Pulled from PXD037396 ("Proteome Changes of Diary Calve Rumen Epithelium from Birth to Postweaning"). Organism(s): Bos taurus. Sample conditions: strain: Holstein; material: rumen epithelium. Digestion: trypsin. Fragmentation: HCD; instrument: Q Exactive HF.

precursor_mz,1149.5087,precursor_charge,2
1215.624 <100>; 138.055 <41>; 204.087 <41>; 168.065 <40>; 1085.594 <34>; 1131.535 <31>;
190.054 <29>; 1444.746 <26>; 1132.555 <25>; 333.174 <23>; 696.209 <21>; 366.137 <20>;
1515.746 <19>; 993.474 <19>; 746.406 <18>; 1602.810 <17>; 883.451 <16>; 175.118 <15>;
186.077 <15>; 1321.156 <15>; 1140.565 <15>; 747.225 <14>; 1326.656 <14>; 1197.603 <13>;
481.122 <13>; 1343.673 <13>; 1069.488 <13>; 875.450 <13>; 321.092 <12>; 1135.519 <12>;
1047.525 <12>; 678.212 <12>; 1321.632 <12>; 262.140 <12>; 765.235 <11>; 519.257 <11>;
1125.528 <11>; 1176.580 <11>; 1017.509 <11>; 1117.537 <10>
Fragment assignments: 262.140 y(2) +DK, 333.174 y(3) +A, 746.406 y(7), 875.450 y(8) +E, 1047.525 y(10) +TA, 1215.624 y(12) +PA, 1343.673 y(13) +Q, 1444.746 y(14) +T, 1515.746 y(15) +A, 1602.810 y(16) +S, 190.054 b(1) +(ac)-M(ox), 321.092 b(2) +M, 481.122 b(3) +C(cam), 696.209 b(6) +GGT, 1197.603 y(12)-H2O, 1326.656 y(13)-NH3, 678.212 b(6)-H2O, 765.235 b(7)-H2O
Match: (ac)-M(ox)MC(cam)GGTSATQPATAETQAIADK
P(correct): 0.75
Other contenders: (ac)-MM(ox)C(cam)GGTSATQPATAETQAIADK (0.25)
The peaks do not settle the modification site.